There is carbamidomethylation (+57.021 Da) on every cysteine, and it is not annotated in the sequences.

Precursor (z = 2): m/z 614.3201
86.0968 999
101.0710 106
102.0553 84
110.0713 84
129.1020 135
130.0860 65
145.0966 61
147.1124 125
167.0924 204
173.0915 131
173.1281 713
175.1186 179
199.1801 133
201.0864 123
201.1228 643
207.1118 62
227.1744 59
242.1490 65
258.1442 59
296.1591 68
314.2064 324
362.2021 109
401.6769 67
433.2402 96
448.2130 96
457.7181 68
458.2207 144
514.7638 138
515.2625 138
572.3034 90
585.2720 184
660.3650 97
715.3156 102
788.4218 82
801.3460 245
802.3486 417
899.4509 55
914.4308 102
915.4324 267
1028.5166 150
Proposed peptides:
- SIIISEHGTDR (confidence 99%)
Monoisotopic mass: 1226.6255 Da; Error: +0.1 ppm; Share of listed intensity explained: 55%; Cleavages seen: 6 of 10; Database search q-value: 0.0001; Organism: Sparus aurata; Measured neutral mass: 1226.626 Da
Identified fragments: {"y1": 175.1186, "y4": 448.2130, "y5": 585.2720, "y7": 801.3460, "y8": 914.4308, "y8²⁺": 457.7181, "b2": 201.1228, "b3": 314.2064, "a2": 173.1281, "II-CO internal": 199.1801, "II internal": 227.1744, "immonium L/I": 86.0968, "immonium E": 102.0553, "immonium H": 110.0713}

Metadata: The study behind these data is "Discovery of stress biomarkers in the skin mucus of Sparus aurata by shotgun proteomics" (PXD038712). This sample is of Sparus aurata origin. The sample: material: skin mucus; treatment: hypoxia. Proteins were digested with trypsin. Run on Q Exactive.